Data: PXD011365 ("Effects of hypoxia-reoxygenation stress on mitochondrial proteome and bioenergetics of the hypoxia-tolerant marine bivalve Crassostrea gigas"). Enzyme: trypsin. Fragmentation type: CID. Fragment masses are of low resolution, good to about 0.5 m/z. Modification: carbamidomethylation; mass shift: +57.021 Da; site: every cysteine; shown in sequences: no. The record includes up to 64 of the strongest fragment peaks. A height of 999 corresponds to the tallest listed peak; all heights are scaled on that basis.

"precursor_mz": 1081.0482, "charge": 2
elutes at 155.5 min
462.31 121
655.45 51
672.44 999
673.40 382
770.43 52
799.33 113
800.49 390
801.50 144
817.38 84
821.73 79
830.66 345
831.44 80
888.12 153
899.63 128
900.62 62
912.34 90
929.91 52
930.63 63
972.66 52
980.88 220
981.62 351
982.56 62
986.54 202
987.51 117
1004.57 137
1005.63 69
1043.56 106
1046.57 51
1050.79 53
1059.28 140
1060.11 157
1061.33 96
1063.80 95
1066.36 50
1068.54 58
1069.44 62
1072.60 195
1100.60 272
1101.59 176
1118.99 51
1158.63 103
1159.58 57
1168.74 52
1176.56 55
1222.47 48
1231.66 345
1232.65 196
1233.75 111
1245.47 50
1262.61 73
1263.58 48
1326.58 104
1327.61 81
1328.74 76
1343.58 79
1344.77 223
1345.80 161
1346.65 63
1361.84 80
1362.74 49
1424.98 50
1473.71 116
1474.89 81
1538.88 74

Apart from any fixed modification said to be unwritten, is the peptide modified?
Negative.

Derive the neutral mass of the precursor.
2160.082 Da, found by subtracting 1.00728 from the m/z and multiplying the difference by 2.

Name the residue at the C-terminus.
Arginine, i.e. R.

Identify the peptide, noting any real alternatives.
1) TVWDWELMNSVKPIWTR, probability 0.99

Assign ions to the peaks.
462.31 -> y3; 655.45 -> y5-NH3; 672.44 -> y5; 673.40 -> y5 isotope; 799.33 -> b6-H2O; 800.49 -> y6; 801.50 -> y6 isotope; 817.38 -> b6; 830.66 -> y13++; 888.12 -> y14++; 899.63 -> y7; 900.62 -> y7 isotope; 912.34 -> b7-H2O; 930.63 -> b7; 986.54 -> y8; 987.51 -> y8 isotope; 1043.56 -> b8-H2O; 1100.60 -> y9; 1101.59 -> y9 isotope; 1231.66 -> y10; 1232.65 -> y10 isotope; 1245.47 -> b10-NH3; 1262.61 -> b10; 1263.58 -> b10 isotope; 1343.58 -> b11-H2O; 1344.77 -> y11; 1345.80 -> y11 isotope; 1473.71 -> y12; 1474.89 -> y12 isotope

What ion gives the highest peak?
Ion: y5. m/z: 672.44. Corresponds to the last 5 residues (PIWTR), charge 1+.